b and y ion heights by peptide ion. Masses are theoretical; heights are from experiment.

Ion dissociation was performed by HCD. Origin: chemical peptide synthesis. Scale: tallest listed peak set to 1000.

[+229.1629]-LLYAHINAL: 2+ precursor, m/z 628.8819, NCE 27
'203.139','20' [y2];'317.182','80' [y3];'343.254','20' [b1];
'414.252','1000' [b5²⁺];'430.266','50' [y4];'456.338','20' [b2];
'470.795','410' [b6²⁺];'527.816','980' [b7²⁺];'563.335','900' [b8²⁺];
'567.325','40' [y5];'619.402','40' [b3];'638.362','10' [y6];
'690.439','150' [b4];'827.498','120' [b5];'940.582','50' [b6]

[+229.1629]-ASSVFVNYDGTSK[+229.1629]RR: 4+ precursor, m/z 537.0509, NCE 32
'175.119','115' [y1];'311.865','615' [y6³⁺];'404.561','77' [y8³⁺];
'442.576','154' [y9³⁺];'467.293','346' [y6²⁺];'475.271','231' [b3];
'475.598','154' [y10³⁺];'524.621','231' [y11³⁺];'524.807','308' [y7²⁺];
'574.340','731' [b4];'606.338','308' [y8²⁺];'657.695','77' [b14³⁺];
'663.360','1000' [y9²⁺];'712.894','308' [y10²⁺];'721.408','539' [b5];
'786.428','154' [y11²⁺];'820.477','115' [b6];'934.520','38' [b7];
'1212.610','38' [b9]

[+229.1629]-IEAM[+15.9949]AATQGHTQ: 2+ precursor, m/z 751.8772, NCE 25
'248.124','130' [y2];'343.254','100' [b1];'385.183','170' [y3];
'442.204','160' [y4];'472.297','80' [b2];'543.334','30' [b3];
'570.263','70' [y5];'628.319','710' [b10²⁺];'671.311','80' [y6];
'678.843','1000' [b11²⁺];'690.369','40' [b4];'761.406','60' [b5];
'813.385','30' [y8];'832.444','90' [b6];'933.491','80' [b7];
'1031.458','20' [y10];'1061.550','100' [b8];'1118.571','100' [b9];
'1160.500','30' [y11];'1255.630','40' [b10]

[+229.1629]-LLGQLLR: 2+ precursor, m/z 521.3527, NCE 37
'175.119','1000' [y1];'288.203','50' [y2];'343.254','270' [b1];
'401.287','20' [y3];'456.338','110' [b2];'513.360','80' [b3];
'586.367','80' [y5];'641.418','280' [b4];'699.451','120' [y6];
'754.502','200' [b5];'867.586','70' [b6]

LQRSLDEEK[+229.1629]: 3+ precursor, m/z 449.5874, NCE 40
'242.150','40' [b2];'243.145','30' [b4²⁺];'357.201','40' [b6²⁺];
'376.276','1000' [y1];'398.251','80' [b3];'485.283','120' [b4];
'505.318','420' [y2];'553.306','170' [y7²⁺];'598.367','80' [b5];
'617.335','210' [y8²⁺];'634.361','180' [y3];'713.394','260' [b6];
'749.388','70' [y4];'842.437','50' [b7];'949.504','20' [y6]

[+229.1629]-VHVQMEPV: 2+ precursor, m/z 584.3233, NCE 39
'118.086','50' [y1];'215.139','1000' [y2];'329.239','180' [b1];
'347.216','960' [b4²⁺];'412.736','80' [b5²⁺];'466.298','610' [b2];
'477.257','30' [b6²⁺];'565.366','400' [b3];'693.424','270' [b4];
'824.465','110' [b5];'953.508','90' [b6]

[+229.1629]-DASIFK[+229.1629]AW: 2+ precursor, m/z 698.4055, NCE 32
'205.097','90' [y1];'345.197','580' [b1];'416.234','300' [b2];
'503.266','460' [b3];'560.842','900' [b6²⁺];'596.361','1000' [b7²⁺];
'616.350','480' [b4];'633.392','290' [y3];'763.419','300' [b5];
'780.461','620' [y4];'893.545','230' [y5];'980.577','360' [y6];
'1051.614','460' [y7]

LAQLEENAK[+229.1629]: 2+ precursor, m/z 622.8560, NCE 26
'185.128','160' [b2];'313.187','970' [b3];'376.276','620' [y1];
'426.271','260' [b4];'447.313','460' [y2];'466.766','50' [y6²⁺];
'530.795','310' [y7²⁺];'555.314','210' [b5];'561.356','670' [y3];
'566.314','90' [y8²⁺];'684.356','90' [b6];'690.398','1000' [y4];
'798.399','40' [b7];'819.441','1000' [y5];'869.436','70' [b8];
'932.525','630' [y6];'1060.584','40' [y7]

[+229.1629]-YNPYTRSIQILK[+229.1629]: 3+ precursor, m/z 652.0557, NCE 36
'245.184','30' [y2²⁺];'376.276','1000' [y1];'393.234','410' [b1];
'489.360','700' [y2];'507.276','800' [b2];'512.774','210' [b6²⁺];
'543.863','100' [y7²⁺];'556.290','140' [b7²⁺];'594.387','50' [y8²⁺];
'602.444','400' [y3];'604.329','40' [b3];'676.862','280' [b9²⁺];
'724.445','670' [y10²⁺];'730.502','420' [y4];'733.404','160' [b10²⁺];
'767.393','270' [b4];'781.467','620' [y11²⁺];'789.946','210' [b11²⁺];
'843.586','140' [y5];'930.619','270' [y6]